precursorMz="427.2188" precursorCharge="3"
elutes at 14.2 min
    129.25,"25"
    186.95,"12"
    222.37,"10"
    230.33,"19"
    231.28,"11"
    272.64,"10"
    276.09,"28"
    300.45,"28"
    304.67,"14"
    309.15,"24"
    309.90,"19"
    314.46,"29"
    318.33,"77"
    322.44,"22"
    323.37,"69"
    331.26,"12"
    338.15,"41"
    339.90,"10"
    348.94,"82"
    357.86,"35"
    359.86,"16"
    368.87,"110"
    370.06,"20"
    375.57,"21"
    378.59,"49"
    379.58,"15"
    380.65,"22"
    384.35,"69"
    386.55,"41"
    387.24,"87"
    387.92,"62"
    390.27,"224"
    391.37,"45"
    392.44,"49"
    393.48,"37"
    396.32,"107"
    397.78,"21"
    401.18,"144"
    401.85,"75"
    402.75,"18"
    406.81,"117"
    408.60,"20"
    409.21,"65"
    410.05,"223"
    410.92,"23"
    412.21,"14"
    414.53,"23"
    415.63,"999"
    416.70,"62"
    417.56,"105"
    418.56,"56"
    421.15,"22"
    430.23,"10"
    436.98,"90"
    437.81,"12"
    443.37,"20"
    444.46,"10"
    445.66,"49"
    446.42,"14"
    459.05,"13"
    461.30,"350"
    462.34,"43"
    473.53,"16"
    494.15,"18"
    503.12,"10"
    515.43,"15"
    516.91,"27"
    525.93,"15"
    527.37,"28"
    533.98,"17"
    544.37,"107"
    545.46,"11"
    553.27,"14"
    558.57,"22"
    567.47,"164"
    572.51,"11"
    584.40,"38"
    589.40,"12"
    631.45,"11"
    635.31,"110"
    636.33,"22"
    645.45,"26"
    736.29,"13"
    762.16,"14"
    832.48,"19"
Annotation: 276.09 y2, 318.33 y5(2+), 323.37 b6(2+), 368.87 y6(2+), 390.27 y3, 391.37 y3 13C, 401.18 b7-H2O(2+), 410.05 b7(2+), 436.98 b8-H2O(2+), 461.30 y4, 462.34 y4 13C, 544.37 b5, 545.46 b5 13C, 567.47 y10-H2O(2+), 635.31 y5, 636.33 y5 13C, 645.45 b6
Peptide: KTSLNTC[Propionamide]ANTR
Reliability: fairly confident
Modifications: propionamide on C7 | Elemental formula: C50H90N18O19S | Monoisotopic mass: 1278.6350 Da | Error: -0.4 ppm | Share of listed intensity explained: 38% | Bond coverage: 5 of 10 | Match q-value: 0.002 | Precursor neutral mass: 1278.635 Da

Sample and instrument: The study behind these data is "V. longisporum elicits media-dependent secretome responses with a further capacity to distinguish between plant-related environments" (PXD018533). Organism of origin: Verticillium longisporum. Sample conditions: strain: Vl43; material: culture supernatant (exoproteome); medium: simulated xylem medium; time: 4 days in test medium after 4 days pre-culture. The protease used was trypsin. MS2 spectra: CID, acquired on LTQ Orbitrap Velos. Fragments were measured at unit resolution, so match them within 0.5 m/z.